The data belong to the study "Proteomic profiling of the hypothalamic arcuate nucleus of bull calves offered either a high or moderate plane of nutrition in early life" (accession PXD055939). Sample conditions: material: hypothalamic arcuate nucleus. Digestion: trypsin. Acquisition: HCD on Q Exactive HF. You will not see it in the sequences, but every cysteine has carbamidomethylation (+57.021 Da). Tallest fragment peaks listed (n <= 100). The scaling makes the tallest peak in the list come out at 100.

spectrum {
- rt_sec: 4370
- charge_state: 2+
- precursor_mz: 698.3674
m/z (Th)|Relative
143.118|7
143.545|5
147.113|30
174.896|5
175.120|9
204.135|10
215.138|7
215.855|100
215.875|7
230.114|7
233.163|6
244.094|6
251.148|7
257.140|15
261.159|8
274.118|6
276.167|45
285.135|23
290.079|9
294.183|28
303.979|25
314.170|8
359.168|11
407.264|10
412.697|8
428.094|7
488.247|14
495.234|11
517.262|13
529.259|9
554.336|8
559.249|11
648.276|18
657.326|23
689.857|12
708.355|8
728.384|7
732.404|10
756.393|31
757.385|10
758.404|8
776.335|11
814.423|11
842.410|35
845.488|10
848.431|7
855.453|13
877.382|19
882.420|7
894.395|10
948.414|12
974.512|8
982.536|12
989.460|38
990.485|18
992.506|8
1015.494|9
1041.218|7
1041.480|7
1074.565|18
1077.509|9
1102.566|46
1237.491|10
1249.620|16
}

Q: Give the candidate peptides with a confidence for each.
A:
  RSDAEPSVFLFK, probability 99%

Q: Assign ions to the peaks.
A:
147.113: y1
294.183: y2
359.168: b3
407.264: y3
412.697: b8-H2O(2+)
495.234: b9(2+)
554.336: y4
559.249: b5
689.857: parent-NH3(2+)
842.410: b8
989.460: b9
1074.565: a10
1102.566: b10
1249.620: b11

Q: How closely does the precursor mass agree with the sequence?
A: +0.6 ppm, based on a calculated m/z of 698.3670.

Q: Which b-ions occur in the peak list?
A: b3, b5, b8, b9, b10 and b11.

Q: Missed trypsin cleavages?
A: Cleavage did not occur after R1; the total is 1.